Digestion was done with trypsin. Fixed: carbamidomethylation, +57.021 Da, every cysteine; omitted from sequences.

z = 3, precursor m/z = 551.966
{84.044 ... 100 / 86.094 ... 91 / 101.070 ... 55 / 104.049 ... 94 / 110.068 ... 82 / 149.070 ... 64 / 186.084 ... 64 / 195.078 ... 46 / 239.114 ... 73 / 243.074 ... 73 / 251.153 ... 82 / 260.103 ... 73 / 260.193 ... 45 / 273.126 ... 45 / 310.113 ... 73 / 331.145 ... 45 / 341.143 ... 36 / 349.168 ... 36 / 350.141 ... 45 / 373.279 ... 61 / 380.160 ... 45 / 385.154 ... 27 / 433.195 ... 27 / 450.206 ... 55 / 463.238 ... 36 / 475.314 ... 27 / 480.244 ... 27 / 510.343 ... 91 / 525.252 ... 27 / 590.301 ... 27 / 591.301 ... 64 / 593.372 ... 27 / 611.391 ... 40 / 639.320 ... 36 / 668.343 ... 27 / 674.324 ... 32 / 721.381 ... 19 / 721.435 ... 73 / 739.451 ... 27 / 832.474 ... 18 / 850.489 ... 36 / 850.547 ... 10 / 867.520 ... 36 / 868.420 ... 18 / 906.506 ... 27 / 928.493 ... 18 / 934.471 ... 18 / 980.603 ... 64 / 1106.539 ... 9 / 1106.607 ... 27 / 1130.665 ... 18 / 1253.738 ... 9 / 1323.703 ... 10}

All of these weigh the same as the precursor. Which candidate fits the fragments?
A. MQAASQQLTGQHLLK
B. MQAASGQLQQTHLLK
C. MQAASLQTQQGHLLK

The answer is B.

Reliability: almost certain
Peak labels: 84.044 (imm(Q-17)) | 104.049 (a1) | 86.094 (imm(L/I)) | 510.343 (y4) | 243.074 (b2-17) | 260.103 (b2) | 721.435 (y6-18) | 980.603 (y8) | 373.279 (y3) | 101.070 (imm(Q)) | 260.193 (y2) | 273.126 (int SGQ) | 331.145 (b3) | 611.391 (y5) | 850.489 (y7-17) | 867.520 (y7) | 593.372 (y5-18) | 385.154 (b4-17) | 739.451 (y6) | 1323.703 (y12)